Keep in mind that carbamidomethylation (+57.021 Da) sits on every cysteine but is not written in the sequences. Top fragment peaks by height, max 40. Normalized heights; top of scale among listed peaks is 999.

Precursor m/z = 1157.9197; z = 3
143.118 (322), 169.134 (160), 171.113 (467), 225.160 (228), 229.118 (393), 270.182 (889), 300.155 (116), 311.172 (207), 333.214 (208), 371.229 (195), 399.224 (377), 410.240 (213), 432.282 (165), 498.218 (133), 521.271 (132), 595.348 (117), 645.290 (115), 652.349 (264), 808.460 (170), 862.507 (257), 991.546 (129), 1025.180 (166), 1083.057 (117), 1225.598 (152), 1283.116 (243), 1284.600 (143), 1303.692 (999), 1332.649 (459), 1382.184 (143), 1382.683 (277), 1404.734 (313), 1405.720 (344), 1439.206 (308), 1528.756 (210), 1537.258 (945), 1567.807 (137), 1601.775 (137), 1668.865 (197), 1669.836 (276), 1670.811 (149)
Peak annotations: 333.214 (y3 +SVK); 432.282 (y4 +V); 862.507 (y8); 991.546 (y9 +E); 1303.692 (y12 +PSQ); 652.349 (y12++); 1404.734 (y13 +T); 1567.807 (y14 +Y); 1668.865 (y15 +T); 1225.598 (y23++); 1283.116 (y24++ +D); 1332.649 (y25++ +V); 1382.184 (y26++ +V); 1439.206 (y27++ +N); 1537.258 (y29++ +PV); 1601.775 (y30++ +E); 171.113 (b2 +GL); 270.182 (b3 +V); 399.224 (b4 +E); 595.348 (b6 +PV); 808.460 (b8 +NV); 1528.756 (y29-NH3++); 143.118 (a2); 371.229 (a4); 229.118 (internal VE); 311.172 (internal PVN); 410.240 (internal PVNV); 1382.683 (y26++ iso1)
Candidates, best first:
- GLVEPVNVVDNGDGTHTVTYTPSQEGPYIVSVK 0.99
PTMs: none
Formula: C153H239N39O53
Mass error: +4.8 ppm
Matched intensity: 81%
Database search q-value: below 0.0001
From protein: Filamin-B (Flnb, Q80X90)
Position in protein: 1464-1496
Precursor neutral mass: 3470.737 Da
Stretches of unproven order: G1-L2, P5-V6, N11-V18, P22-Q24, G26-I29, S31-K33

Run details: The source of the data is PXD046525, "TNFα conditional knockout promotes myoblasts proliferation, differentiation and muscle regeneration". organism=Mus musculus. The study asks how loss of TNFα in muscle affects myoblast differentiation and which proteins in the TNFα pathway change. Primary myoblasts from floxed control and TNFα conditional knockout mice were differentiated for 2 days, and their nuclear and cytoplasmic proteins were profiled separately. Sample details: material: primary myoblasts; genotype: floxed control (Tnf flox); time: 2 days differentiation; extract: nuclear protein fraction. The protease here was trypsin. Tandem mass spectra were obtained on Orbitrap Exploris 480 by means of HCD fragmentation.